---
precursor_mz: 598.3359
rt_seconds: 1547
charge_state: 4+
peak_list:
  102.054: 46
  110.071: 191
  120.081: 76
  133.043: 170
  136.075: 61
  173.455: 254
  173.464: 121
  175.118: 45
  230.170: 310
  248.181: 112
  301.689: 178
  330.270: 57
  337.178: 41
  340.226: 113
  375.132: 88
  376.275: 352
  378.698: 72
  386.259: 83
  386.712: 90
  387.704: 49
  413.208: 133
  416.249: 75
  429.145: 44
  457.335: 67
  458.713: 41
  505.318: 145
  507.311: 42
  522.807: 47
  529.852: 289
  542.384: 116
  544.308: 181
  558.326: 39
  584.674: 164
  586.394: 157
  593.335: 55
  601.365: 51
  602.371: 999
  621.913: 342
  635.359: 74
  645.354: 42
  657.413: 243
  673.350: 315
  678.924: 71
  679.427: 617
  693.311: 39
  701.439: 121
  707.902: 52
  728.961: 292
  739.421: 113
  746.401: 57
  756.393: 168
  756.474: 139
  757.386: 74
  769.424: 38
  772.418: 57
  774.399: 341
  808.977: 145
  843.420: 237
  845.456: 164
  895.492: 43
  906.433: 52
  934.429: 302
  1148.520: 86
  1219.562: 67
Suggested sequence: (+229.16)-WQETC(+57.02)VDAIK(+229.16)VPEK(+229.16)
Conf.: highly likely, 90%
Molecular formula: C99[13C]12H179N22[15N]3O30S
Theoretical neutral mass: 2389.3284 Da
Intensity explained: 69%
Bonds covered: 13 of 13
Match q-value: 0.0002
From protein: BAR/IMD domain-containing adapter protein 2-like 1 (BAIAP2L1, Q9UHR4)
Position in protein: 225-238
Residues the ladder does not order: none
Peak labels: {"immonium E": 102.05, "immonium C(cam)": 133.04, "tag ion": 230.17, "y3++": 301.69, "C(+57.02)VD internal": 375.13, "y1": 376.28, "b1": 416.25, "K(+229.16)V internal": 457.34, "y2": 505.32, "y5++": 529.85, "AIK(+229.16) internal": 542.38, "b2": 544.31, "y6++": 586.39, "y3": 602.37, "y7++": 621.91, "a3": 645.35, "DAIK(+229.16) internal": 657.41, "b3": 673.35, "y8++": 679.43, "y4": 701.44, "y9++": 728.96, "a4": 746.40, "b4-H2O": 756.39, "b4": 774.40, "y10++": 808.98, "b10++": 845.46, "a5": 906.43, "b5": 934.43, "b7": 1148.52, "b8": 1219.56}

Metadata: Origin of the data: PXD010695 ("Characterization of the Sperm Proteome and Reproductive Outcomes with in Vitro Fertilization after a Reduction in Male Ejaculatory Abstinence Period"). Organism: Homo sapiens. Proteolysis was carried out with trypsin. Fragmentation: HCD; instrument: Orbitrap Fusion.